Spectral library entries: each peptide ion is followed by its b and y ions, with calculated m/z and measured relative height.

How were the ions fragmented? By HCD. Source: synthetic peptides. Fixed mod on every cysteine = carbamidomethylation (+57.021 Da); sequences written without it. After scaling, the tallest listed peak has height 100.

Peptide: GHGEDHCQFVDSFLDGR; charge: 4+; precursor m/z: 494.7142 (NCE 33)
(175.1190 | 12) = y1
(195.0876 | 28) = b2
(230.6293 | 6) = y4²⁺
(232.1404 | 90) = y2
(304.1635 | 3) = y5²⁺
(347.1674 | 100) = y3
(397.1378 | 4) = b7²⁺
(460.2514 | 82) = y4
(461.1670 | 51) = b8²⁺
(496.1786 | 3) = b5
(534.7012 | 52) = b9²⁺
(584.2355 | 19) = b10²⁺
(607.3198 | 14) = y5
(633.2375 | 14) = b6
(641.7489 | 26) = b11²⁺
(685.2650 | 9) = b12²⁺
(694.3519 | 10) = y6
(793.2682 | 5) = b7
(809.3788 | 7) = y7
(921.3268 | 8) = b8
(1068.3953 | 6) = b9
(1744.7020 | 2) = b15

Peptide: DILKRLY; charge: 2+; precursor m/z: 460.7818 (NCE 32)
(182.0812 | 3) = y1
(229.1183 | 19) = b2
(290.1843 | 1) = y4²⁺
(295.1652 | 1) = y2
(313.7029 | 3) = b5²⁺
(346.7263 | 24) = y5²⁺
(370.2449 | 1) = b6²⁺
(403.2683 | 9) = y6²⁺
(451.2664 | 15) = y3
(579.3613 | 60) = y4
(626.3984 | 2) = b5
(692.4454 | 100) = y5

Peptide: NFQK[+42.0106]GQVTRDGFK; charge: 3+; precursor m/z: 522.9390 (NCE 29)
(147.1128 | 19) = y1
(262.1186 | 14) = b2
(294.1812 | 2) = y2
(351.2027 | 18) = y3
(362.1928 | 2) = y6²⁺
(390.1772 | 9) = b3
(411.7271 | 4) = y7²⁺
(466.2296 | 2) = y4
(473.2431 | 13) = b8²⁺
(475.7563 | 2) = y8²⁺
(504.2671 | 62) = y9²⁺
(589.3198 | 100) = y10²⁺
(622.3307 | 2) = y5
(653.3491 | 98) = y11²⁺
(723.3784 | 24) = y6
(726.8834 | 22) = y12²⁺
(822.4468 | 9) = y7
(1007.5269 | 12) = y9

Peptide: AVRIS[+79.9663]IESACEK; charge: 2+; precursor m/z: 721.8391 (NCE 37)
(147.1128 | 100) = y1
(171.1128 | 20) = b2
(276.1554 | 62) = y2
(327.2139 | 77) = b3
(436.1860 | 95) = y3
(440.2980 | 23) = b4
(507.2232 | 28) = y4
(594.2552 | 40) = y5
(607.2963 | 7) = b5
(723.2978 | 15) = y6
(836.3818 | 16) = y7
(849.4230 | 18) = b7